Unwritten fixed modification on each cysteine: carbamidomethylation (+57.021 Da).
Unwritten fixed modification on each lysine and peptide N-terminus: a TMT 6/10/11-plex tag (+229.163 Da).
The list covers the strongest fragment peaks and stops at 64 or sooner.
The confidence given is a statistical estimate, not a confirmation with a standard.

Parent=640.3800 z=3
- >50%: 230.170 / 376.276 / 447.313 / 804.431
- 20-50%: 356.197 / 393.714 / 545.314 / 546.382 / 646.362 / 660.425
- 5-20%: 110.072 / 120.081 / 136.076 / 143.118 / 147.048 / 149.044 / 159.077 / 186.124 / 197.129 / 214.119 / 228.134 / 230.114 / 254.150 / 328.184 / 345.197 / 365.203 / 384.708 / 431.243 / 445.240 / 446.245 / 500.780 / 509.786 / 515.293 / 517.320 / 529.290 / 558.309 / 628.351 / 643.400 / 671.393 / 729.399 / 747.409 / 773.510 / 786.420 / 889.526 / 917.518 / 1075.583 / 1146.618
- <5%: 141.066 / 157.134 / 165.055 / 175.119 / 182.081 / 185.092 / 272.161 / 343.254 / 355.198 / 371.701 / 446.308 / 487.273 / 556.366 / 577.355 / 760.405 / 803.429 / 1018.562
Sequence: DTVTTGLTGALNVAK (about even, 50%); alternatively DTVTTGLTGAINVAK (about even, 50%)
The sequence fits with Ile and with Leu.
Observed mass: 1918.118 Da
Matched peaks (top candidate):
* 141.066 = internal TG-H2O
* 159.077 = internal TG
* 186.124 = internal NV-CO
* 214.119 = internal NV
* 228.134 = internal LN
* 230.114 = internal TGA
* 230.170 = cleaved tag
* 254.150 = internal TGL-H2O
* 272.161 = internal TGL
* 345.197 = b1
* 376.276 = y1
* 446.245 = b2
* 447.313 = y2
* 517.320 = a3
* 545.314 = b3
* 546.382 = y3
* 628.351 = b4-H2O
* 643.400 = y4-NH3
* 646.362 = b4
* 660.425 = y4
* 729.399 = b5-H2O
* 747.409 = b5
* 773.510 = y5
* 786.420 = b6-H2O
* 804.431 = b6
* 889.526 = a7
* 917.518 = b7
* 1018.562 = b8
* 1075.583 = b9
* 1146.618 = b10

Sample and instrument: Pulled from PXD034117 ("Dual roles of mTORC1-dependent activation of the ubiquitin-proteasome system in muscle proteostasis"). Sample source (organism): Mus musculus. Experimental condition: material: skeletal muscle. Peptides were generated by digestion with trypsin. The measurements were made on Q Exactive HF.